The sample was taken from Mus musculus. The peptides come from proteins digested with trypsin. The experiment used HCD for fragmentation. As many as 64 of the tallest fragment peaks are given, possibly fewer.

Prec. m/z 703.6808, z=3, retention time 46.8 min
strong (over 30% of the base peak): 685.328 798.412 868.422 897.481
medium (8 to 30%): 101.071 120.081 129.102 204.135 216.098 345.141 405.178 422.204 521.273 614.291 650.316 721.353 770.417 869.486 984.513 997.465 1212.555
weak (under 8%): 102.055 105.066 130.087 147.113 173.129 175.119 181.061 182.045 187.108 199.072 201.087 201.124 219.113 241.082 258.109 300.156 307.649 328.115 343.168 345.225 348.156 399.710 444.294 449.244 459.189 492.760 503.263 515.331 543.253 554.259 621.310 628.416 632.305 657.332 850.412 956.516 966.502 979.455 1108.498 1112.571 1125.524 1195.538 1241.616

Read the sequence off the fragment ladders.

The neutral mass is 2108.021 Da for the 3+ precursor at m/z 703.6808.

y ladder, starting at 19.018 for water plus a proton, read from the C-terminus:
y1 147.113: +128.095 = K
y2 204.135: +57.022 = G
y 422.204: +218.069 = a gap that may be A + M(+15.99), or M + S (this step gives no order)
y 521.273: +99.069 = V
y 650.316: +129.043 = E
y 721.353: +71.037 = A
y 868.422: +147.069 = F
y 997.465: +129.043 = E
y 1125.524: +128.059 = Q
y 1212.555: +87.031 = S
Remaining mass between the last y ion and MH+: 896.47 = a gap, not read here

Series: b; read from: N-terminus; start: a proton (1.007):
b 543.253: +542.246 = a gap, not read here
b 614.291: +71.038 = A
b 685.328: +71.037 = A
b 798.412: +113.084 = L/I
b 897.481: +99.069 = V
b 984.513: +87.032 = S
b 1112.571: +128.058 = Q
b 1241.616: +129.045 = E

Combined: {542.246}AALVSQEFAEV{218.069}GK. These steps give only the mass of each gap. Any L could be I.

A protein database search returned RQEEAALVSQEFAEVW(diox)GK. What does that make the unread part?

542.246: RQEE, 542.245 by calculation
218.069: W(diox), 218.069 by calculation
Total: 2108.017 Da calculated, 2108.021 Da from the precursor.

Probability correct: 90%
Peak assignments: 101.071 imm(Q); 102.055 imm(E); 120.081 imm(F); 129.102 y1-18; 130.087 y1-17; 147.113 y1; 187.108 y2-17; 201.087 internal EA; 204.135 y2; 216.098 internal SQ; 219.113 internal FA; 258.109 internal QE; 300.156 internal AEV; 307.649 b5(2+); 343.168 b6(2+); 345.141 internal SQE; 348.156 internal EFA; 399.710 b7(2+); 405.178 y3-17; 422.204 y3; 449.244 b8(2+); 492.760 b9(2+); 503.263 y4-18; 521.273 y4; 543.253 b4; 554.259 y9-18(2+); 614.291 b5; 621.310 b11(2+); 632.305 y5-18; 650.316 y5; 657.332 a6; 685.328 b6; 721.353 y6; 770.417 a7; 798.412 b7; 850.412 y7-18; 868.422 y7; 869.486 a8; 897.481 b8; 956.516 a9; 966.502 b9-18; 979.455 y8-18; 984.513 b9; 997.465 y8; 1108.498 y9-17; 1112.571 b10; 1125.524 y9; 1195.538 y10-17; 1212.555 y10; 1241.616 b11